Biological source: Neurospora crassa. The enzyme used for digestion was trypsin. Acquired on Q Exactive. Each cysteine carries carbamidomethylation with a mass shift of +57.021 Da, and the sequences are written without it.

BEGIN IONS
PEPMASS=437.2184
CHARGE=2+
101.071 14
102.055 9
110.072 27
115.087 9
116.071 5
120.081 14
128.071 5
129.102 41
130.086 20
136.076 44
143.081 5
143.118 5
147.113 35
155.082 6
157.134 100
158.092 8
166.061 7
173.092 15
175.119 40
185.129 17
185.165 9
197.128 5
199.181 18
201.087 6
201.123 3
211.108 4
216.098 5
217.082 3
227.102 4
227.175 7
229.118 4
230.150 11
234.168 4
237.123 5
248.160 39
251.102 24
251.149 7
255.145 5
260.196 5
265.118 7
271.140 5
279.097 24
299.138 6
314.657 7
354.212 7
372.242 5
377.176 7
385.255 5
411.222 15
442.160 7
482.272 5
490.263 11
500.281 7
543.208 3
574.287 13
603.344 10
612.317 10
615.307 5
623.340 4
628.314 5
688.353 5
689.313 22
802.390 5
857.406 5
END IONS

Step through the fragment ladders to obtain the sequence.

The precursor ion at m/z 437.2184 carries charge 2+, so its neutral mass is 872.422 Da.

y ions read from the C-terminal end; the starting point is water plus a proton (19.018):
y1 147.113: +128.095 = K
y2 248.160: +101.047 = T
y3 411.222: +163.062 = Y
y4 574.287: +163.065 = Y
y5 689.313: +115.026 = D
y6 802.390: +113.077 = L/I
Mass difference, last y ion to MH+: 71.04 = A

Peptide matched to the spectrum: ALDYYTK, computed mass 872.428 Da. These steps cannot tell L from I.

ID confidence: fairly confident, 90%
Explained peaks: a2 at 157.134, Imm-Y at 136.076, y1-18 at 129.102, y2 at 248.160, y1 at 147.113, internal-DY at 279.097, internal-DY-28 at 251.102, y5 at 689.313, y1-17 at 130.086, b2 at 185.129, y3 at 411.222, y4 at 574.287, y2-18 at 230.150, internal-DYY at 442.160, internal-YT at 265.118, internal-YT-28 at 237.123, y6 at 802.390, internal-LD at 229.118, internal-LD-28 at 201.123, internal-DYYT at 543.208